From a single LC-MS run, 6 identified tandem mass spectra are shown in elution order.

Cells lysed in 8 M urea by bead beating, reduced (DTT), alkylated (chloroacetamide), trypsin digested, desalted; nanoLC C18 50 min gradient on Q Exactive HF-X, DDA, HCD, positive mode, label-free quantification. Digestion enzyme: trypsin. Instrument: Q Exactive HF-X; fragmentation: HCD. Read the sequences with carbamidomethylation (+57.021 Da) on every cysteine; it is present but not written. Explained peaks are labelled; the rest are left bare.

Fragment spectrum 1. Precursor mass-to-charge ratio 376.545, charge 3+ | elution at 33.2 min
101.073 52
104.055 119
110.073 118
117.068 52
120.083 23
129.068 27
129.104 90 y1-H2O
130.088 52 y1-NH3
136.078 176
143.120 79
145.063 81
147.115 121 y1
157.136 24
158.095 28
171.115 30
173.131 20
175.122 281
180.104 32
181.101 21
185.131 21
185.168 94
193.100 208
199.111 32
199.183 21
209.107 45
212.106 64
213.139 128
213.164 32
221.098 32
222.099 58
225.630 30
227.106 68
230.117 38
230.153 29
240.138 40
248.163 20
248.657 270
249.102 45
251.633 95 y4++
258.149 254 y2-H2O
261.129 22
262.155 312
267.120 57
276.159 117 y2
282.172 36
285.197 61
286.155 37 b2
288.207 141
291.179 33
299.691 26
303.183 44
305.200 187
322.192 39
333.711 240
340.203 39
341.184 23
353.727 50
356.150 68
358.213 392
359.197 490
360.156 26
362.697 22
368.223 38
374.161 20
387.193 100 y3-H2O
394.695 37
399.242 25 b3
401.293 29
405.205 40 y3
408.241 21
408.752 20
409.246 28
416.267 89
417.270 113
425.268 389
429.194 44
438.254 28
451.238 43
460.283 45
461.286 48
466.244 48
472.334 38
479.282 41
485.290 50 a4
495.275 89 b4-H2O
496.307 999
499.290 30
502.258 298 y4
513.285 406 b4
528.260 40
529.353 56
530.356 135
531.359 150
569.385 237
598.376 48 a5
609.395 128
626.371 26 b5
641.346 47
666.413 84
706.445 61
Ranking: {"ERLNLPEEK": "very strong"}

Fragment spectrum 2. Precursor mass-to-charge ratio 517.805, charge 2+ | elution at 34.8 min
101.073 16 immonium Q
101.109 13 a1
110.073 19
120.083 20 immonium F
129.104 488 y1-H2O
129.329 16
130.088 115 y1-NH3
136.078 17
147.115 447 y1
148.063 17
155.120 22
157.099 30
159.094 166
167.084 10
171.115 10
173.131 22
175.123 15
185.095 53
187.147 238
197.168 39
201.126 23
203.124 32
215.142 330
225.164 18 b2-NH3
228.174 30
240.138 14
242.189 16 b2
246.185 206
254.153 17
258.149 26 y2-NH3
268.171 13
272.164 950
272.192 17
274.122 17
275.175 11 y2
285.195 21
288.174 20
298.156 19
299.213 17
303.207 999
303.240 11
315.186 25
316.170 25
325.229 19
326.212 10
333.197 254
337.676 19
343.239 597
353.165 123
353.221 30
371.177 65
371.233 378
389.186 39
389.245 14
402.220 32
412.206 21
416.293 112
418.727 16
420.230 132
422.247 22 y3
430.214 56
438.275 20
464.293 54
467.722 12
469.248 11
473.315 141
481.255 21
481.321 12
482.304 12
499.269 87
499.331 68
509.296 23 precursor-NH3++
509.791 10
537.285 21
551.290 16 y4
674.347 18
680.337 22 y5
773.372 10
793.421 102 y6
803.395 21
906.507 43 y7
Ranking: {"KILEEFQK": "strong"}

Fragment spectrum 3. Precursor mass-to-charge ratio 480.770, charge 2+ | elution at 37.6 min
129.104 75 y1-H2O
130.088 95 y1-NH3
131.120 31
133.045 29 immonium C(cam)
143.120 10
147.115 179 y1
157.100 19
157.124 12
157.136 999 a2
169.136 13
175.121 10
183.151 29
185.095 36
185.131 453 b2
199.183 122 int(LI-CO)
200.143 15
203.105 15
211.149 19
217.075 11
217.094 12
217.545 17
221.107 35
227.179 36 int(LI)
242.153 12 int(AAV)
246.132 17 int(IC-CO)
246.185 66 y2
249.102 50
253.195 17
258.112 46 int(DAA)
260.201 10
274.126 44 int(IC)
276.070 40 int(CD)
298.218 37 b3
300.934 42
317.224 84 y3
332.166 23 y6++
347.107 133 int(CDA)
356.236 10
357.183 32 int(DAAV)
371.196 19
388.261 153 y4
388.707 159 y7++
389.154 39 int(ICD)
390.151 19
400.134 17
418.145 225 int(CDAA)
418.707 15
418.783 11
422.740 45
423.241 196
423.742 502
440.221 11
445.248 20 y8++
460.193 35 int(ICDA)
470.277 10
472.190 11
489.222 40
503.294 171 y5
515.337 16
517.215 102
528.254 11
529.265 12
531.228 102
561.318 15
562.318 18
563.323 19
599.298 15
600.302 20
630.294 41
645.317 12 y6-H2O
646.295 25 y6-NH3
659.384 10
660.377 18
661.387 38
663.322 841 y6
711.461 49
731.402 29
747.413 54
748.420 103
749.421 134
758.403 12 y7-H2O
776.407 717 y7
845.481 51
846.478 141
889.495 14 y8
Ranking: {"ALICDAAVK": "very strong"}

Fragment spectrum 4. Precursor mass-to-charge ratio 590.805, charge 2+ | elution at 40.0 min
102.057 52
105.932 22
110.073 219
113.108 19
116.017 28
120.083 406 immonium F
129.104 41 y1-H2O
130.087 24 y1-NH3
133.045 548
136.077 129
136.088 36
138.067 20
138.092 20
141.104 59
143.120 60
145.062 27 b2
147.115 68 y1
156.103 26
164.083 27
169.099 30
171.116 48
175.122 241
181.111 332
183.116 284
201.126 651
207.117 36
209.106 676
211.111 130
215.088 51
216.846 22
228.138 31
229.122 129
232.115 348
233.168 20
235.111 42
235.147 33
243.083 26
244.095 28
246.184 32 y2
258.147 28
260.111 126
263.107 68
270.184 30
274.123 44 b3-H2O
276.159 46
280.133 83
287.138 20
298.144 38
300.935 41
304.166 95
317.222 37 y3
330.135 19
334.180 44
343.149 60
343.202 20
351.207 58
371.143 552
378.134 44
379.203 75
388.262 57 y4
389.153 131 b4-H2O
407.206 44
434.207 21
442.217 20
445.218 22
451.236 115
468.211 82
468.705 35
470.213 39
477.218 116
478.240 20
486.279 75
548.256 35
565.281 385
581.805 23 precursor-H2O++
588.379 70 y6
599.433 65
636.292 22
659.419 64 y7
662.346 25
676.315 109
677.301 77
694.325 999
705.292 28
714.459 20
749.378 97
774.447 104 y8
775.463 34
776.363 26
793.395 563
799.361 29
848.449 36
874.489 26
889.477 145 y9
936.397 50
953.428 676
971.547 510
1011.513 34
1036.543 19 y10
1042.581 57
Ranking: {"GSFDDATVAAVK": "strong"}
Probable second peptide in the scan: EVCVENFER [z=2] - y1 175.122, b2 229.122, y2 304.166, y3 451.236, y4 565.281, y5 694.325, y6 793.395, y7 953.428

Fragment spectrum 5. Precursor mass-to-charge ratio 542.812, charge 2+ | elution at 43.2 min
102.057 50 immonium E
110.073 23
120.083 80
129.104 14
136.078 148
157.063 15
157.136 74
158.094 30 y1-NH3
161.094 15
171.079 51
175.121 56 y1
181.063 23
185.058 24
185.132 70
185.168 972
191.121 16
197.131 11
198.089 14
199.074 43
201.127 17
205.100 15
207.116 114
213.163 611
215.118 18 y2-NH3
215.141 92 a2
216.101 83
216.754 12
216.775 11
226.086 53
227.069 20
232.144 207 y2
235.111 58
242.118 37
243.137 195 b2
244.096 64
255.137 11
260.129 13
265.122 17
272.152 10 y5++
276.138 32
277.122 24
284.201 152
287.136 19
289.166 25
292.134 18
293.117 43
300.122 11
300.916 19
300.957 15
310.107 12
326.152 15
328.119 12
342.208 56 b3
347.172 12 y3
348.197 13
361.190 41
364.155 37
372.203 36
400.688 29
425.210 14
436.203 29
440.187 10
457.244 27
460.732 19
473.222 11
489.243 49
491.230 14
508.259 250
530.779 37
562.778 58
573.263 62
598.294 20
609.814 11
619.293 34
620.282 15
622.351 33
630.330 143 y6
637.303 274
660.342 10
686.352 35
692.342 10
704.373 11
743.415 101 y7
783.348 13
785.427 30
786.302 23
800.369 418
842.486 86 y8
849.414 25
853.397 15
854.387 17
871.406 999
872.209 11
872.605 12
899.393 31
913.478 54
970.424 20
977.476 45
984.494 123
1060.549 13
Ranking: {"LEVISPVDGR": "strong"}
Probable second peptide in the scan: VLAYEFEGR [z=2] - b2 213.163, b3 284.201, y3 361.190, y4 508.259, y5 637.303, y6 800.369, y7 871.406, y8 984.494

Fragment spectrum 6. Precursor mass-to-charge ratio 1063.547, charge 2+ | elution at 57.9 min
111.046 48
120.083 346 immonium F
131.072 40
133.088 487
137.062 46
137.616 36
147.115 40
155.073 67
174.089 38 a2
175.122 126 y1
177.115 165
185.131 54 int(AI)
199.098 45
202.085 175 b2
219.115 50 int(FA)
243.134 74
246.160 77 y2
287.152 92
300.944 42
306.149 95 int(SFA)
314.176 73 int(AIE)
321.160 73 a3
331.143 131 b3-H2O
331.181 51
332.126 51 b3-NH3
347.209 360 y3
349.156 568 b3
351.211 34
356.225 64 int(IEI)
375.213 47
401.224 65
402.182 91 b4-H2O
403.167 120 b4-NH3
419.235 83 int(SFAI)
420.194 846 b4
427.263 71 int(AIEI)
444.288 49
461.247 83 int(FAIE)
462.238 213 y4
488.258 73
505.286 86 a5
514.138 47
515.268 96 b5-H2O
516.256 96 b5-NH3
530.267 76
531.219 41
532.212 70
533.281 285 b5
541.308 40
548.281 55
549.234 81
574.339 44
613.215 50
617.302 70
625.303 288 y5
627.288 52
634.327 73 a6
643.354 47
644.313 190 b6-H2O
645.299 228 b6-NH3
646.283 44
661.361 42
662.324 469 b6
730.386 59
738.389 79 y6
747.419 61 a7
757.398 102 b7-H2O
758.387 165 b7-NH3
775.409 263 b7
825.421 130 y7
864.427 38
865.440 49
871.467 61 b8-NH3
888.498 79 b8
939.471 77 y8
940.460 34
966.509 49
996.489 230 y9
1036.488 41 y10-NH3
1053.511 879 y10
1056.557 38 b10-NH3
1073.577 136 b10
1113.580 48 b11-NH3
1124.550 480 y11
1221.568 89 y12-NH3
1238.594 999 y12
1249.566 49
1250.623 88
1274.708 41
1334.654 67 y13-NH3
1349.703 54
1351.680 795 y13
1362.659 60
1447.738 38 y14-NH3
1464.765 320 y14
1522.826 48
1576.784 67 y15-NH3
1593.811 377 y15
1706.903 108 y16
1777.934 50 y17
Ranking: {"NSFAIEIINAGGNSIYDTAR": "very strong"}